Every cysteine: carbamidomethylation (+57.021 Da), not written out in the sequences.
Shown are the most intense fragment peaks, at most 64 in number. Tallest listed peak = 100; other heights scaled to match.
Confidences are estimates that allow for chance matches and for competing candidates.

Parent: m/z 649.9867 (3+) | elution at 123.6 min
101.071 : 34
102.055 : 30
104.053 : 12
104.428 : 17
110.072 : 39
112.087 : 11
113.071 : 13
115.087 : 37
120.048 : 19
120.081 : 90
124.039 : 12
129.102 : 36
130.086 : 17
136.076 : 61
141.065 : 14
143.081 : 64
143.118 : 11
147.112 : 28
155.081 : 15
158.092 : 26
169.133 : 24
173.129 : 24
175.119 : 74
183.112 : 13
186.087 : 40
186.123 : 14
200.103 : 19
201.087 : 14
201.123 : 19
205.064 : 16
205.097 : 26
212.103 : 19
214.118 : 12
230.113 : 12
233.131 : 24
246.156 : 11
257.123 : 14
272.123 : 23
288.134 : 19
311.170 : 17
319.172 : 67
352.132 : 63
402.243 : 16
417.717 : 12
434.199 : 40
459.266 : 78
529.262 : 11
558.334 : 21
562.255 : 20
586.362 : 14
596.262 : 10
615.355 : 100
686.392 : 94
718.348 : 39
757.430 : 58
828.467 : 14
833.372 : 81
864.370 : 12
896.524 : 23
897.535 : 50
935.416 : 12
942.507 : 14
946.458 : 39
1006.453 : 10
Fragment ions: y7 615.355, y8 686.392, y5 459.266, y1 175.119, Imm-Y 136.076, y9 757.430, Imm-Q 101.071, Imm-E 102.055, y1-17 158.092, a2 173.129, y6 558.334, b2 201.123, internal AAG 200.103, b3-18 311.170, y4 402.243, y10 828.467, internal AAN 257.123, y11 942.507, b2-18 183.112, b9 935.416, b8 864.370, internal AAA 214.118, Imm-R-17 112.087, y2 246.156, b5 529.262, b10 1006.453
Likeliest peptide: VTQAEGDYAANAAAGVGGVAR
Probability correct: 99%
PTMs: none | Molecular formula: C81H130N26O30 | Calculated mass: 1946.9446 Da | Precursor mass error: -3.3 ppm | Cleavages seen: 14 of 20 | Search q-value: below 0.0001 | Species: Bordetella bronchiseptica | Measured neutral mass: 1946.938 Da | Order not shown by the fragments: V1-T2, Q3-E5, G6-Y8, G18-V19

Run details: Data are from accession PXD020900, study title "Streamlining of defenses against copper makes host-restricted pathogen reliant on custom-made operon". The specimen is from Bordetella bronchiseptica. French press lysis; ultracentrifugation into soluble and insoluble fractions; short SDS-PAGE stacking, one gel slice per sample, in-gel trypsin digestion; nanoLC C18 500 mm, 170 min gradient; Q Exactive HCD top-15 DDA. Recorded for this sample: material: cells; medium: Stainer-Scholte medium. The proteins had been digested by trypsin. The experiment used Q Exactive as its mass spectrometer.